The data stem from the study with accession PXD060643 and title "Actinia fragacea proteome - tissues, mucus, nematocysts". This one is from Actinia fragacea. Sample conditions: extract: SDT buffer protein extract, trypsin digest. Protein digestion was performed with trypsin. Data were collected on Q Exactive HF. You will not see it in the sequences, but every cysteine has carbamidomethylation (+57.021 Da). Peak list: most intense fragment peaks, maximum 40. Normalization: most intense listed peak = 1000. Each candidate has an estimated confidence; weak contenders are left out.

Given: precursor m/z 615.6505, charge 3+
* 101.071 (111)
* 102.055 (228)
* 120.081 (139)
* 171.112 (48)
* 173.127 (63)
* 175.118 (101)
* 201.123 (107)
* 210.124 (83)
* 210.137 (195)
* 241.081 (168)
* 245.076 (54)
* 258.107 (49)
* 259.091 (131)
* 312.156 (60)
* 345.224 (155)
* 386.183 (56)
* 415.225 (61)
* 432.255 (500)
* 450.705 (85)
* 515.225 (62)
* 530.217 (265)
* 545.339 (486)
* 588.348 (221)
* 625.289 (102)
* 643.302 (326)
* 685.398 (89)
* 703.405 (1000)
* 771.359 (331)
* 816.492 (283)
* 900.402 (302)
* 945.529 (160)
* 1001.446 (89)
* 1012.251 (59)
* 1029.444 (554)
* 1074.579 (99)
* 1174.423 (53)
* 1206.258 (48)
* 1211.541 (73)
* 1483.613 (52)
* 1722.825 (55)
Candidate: ERDELQEELSAISGLR
Confidence: 0.99
Also possible: n/a
Mods: none | Formula: C76H129N23O30 | Precursor error: +1.1 ppm | Intensity explained: 86% | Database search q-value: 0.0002 | From protein: Myosin-10-like (LOC116307794, A0A6P8J216)
Identified fragments: 703.41 = y7+; 1029.44 = b8+; 432.26 = y4+; 545.34 = y5+; 771.36 = b6+; 643.30 = b5+; 900.40 = b7+; 816.49 = y8+; 530.22 = b4+; 102.06 = a1+; 241.08 = internal-EE-H2O; 945.53 = y9+; 345.22 = y3+; 259.09 = internal-EE; 101.07 = Q immonium; 201.12 = internal-LS; 625.29 = b5-H2O+; 175.12 = y1+; 1074.58 = y10+; 685.40 = y7-H2O+; 1001.45 = a8+; 450.71 = b7++; 1211.54 = b10-H2O+; 173.13 = internal-LS-CO; 515.23 = b8++; 415.23 = y4-NH3+; 386.18 = b6++; 245.08 = internal-DE; 258.11 = internal-QE; 171.11 = internal-GL